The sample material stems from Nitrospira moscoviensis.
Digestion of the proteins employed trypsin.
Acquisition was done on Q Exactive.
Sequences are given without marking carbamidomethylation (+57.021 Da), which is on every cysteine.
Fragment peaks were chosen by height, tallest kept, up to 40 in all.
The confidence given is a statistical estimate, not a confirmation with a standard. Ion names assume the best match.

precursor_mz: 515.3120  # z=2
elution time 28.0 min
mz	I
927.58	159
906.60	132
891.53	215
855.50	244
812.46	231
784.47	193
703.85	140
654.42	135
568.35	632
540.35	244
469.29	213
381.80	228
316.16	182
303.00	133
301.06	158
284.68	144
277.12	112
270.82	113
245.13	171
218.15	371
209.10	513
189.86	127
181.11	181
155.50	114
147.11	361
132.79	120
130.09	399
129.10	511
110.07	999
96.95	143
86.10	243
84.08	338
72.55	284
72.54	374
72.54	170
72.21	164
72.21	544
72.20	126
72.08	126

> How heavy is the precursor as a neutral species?
1028.609 Da, the result of (m/z minus 1.00728) times 2.

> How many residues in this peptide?
Length: 9 residues.

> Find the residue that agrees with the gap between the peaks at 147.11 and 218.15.
Gap 71.04: alanine (A), residue mass 71.04.

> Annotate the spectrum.
147.11 y1 +K, 218.15 y2 +A, 469.29 b4, 568.35 b5 +V, 284.68 b5++, 812.46 b7 +PF, 129.10 y1-H2O, 130.09 y1-NH3, 540.35 a5, 316.16 internal-PFA, 72.08 Imm-V, 84.08 Imm-K-NH3, 86.10 Imm-L/I

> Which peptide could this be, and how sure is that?
RLQAVPFAK
Assignment confidence: firm, 98%

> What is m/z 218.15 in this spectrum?
m/z 218.15 represents y2, namely the last 2 residues (AK), charge 1+.

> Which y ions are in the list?
y1 and y2.